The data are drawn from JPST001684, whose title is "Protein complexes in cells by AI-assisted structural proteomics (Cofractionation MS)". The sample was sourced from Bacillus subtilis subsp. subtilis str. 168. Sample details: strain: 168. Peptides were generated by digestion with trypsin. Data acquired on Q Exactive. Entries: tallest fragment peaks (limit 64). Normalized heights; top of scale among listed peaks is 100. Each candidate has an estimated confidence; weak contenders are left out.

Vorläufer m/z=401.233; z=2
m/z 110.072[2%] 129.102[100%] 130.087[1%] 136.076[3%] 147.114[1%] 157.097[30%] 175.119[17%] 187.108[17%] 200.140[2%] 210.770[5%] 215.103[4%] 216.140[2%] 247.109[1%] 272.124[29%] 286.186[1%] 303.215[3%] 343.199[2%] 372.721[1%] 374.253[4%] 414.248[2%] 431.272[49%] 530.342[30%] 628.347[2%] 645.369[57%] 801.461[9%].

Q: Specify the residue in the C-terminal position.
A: Arginine, i.e. R.

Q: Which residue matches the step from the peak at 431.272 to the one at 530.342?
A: With a residue mass of 99.068, valine (V) matches the gap of 99.070.

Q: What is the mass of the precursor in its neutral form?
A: Applying (m/z − 1.00728) × 2 yields 800.451 Da.

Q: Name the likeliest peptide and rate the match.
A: GVDVGAKR [0.99]

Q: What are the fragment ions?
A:
mz,ion
129.102,a2
645.369,y6
431.272,y4
157.097,b2
530.342,y5
272.124,b3
175.119,y1
187.108,int VD-CO
801.461,precursor
215.103,int VD
374.253,y3
303.215,y2
414.248,y4-NH3
628.347,y6-NH3
200.140,int AK
216.140,y4^2
372.721,y7^2
286.186,y2-NH3

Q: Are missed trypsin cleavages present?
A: The chain stayed uncut after K7, which makes 1.

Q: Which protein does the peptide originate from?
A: Ribose import ATP-binding protein RbsA (rbsA, P36947), residues 423 to 430.